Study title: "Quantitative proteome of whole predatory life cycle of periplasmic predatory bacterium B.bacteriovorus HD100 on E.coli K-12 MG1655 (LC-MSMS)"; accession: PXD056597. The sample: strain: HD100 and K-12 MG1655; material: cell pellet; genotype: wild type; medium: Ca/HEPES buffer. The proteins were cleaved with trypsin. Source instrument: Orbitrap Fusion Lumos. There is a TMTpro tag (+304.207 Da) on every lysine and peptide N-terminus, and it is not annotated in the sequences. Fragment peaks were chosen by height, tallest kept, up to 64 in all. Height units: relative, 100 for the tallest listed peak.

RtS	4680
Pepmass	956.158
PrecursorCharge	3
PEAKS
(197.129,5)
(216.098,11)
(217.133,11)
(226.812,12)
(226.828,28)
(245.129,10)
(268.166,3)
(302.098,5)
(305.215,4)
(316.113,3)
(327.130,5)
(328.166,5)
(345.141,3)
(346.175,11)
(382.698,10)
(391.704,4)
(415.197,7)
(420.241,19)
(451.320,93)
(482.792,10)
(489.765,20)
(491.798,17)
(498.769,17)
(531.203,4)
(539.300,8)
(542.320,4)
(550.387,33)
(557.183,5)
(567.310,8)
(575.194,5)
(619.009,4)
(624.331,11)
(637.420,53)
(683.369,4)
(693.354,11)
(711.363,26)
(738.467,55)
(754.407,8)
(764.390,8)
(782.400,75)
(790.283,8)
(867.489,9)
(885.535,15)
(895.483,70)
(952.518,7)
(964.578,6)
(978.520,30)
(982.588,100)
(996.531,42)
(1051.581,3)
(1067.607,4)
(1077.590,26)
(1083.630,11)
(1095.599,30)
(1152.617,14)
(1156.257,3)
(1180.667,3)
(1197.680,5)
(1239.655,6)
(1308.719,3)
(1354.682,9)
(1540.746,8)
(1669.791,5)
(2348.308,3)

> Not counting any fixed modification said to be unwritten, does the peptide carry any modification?
No modifications to list.

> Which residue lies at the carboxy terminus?
K, that is, lysine.

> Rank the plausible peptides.
DFGSAITVGSDGEENTPFTSVK 99%

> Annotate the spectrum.
| m/z | ion |
|---|---|
| 216.10 | int NT |
| 217.13 | int PF-CO |
| 245.13 | int PF |
| 302.10 | int DGE |
| 305.22 | intact tag |
| 316.11 | int GEE |
| 327.13 | int ENT-H2O |
| 328.17 | int TPF-H2O |
| 345.14 | int ENT |
| 346.18 | int TPF |
| 420.24 | b1 |
| 451.32 | y1 |
| 482.79 | y6-H2O 2+ |
| 491.80 | y6 2+ |
| 542.32 | y7 2+ |
| 550.39 | y2 |
| 567.31 | b2 |
| 624.33 | b3 |
| 637.42 | y3 |
| 683.37 | a4 |
| 693.35 | b4-H2O |
| 711.36 | b4 |
| 738.47 | y4 |
| 754.41 | a5 |
| 764.39 | b5-H2O |
| 782.40 | b5 |
| 867.49 | a6 |
| 885.54 | y5 |
| 895.48 | b6 |
| 964.58 | y6-H2O |
| 978.52 | b7-H2O |
| 982.59 | y6 |
| 996.53 | b7 |
| 1067.61 | a8 |
| 1077.59 | b8-H2O |
| 1083.63 | y7 |
| 1095.60 | b8 |
| 1152.62 | b9 |
| 1197.68 | y8 |
| 1239.66 | b10 |
| 1308.72 | y9-H2O |
| 1354.68 | b11 |
| 1540.75 | b13 |
| 1669.79 | b14 |